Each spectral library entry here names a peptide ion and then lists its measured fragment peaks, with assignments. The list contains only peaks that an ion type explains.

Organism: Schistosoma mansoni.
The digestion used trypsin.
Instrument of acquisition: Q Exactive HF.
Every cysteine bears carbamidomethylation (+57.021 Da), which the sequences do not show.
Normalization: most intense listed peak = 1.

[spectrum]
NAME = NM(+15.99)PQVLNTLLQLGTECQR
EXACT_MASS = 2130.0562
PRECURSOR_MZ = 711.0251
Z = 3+
m/z	norm. int.	ion
175.119	0.06	y1
198.088	0.04	b2-CH4SO
226.118	0.07	PQ internal
242.151	0.05	LQ internal
262.084	0.12	b2
325.186	0.04	PQV internal
438.270	0.05	PQVL internal
463.209	0.07	y3
586.266	0.10	b5
635.352	0.08	b6-CH4SO
653.358	0.05	PQVLNT internal
693.299	0.10	y5
699.350	0.09	b6
732.304	0.07	y6-H2O
750.318	1.00	y6
863.403	0.44	y7
896.428	0.09	b8-H2O
914.438	0.12	b8
991.462	0.37	y8
1104.541	0.20	y9
1432.710	0.08	y12
Reliability: 99%

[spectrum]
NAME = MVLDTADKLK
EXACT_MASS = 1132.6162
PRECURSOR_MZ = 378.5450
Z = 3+
m/z	norm. int.	ion
84.081	0.21	imm(K-NH3)
86.097	1.00	imm(L/I)
104.053	0.62	imm(M)
129.102	0.34	y1-H2O
130.086	0.08	y1-NH3
147.112	0.12	y1
185.164	0.29	VL-CO internal
199.071	0.02	DT-H2O internal
201.123	0.10	LD-CO internal
203.121	0.63	a2
213.159	0.05	VL internal
217.081	0.05	DT internal
229.118	0.12	LD internal
231.115	0.08	b2
242.185	0.04	y2-H2O
244.129	0.15	DK internal
260.196	0.11	y2
270.108	0.05	DTA-H2O internal
288.118	0.02	DTA internal
315.166	0.04	ADK internal
330.165	0.02	LDT internal
357.212	0.06	DKL internal
388.291	0.14	y3
403.145	0.05	DTAD internal
416.211	0.03	TADK internal
428.249	0.06	ADKL internal
452.260	0.03	y8^2
503.317	0.16	y4
574.353	0.19	y5
675.402	0.44	y6
772.419	0.12	y7-H2O
790.428	0.77	y7
903.509	0.12	y8
Reliability: 99%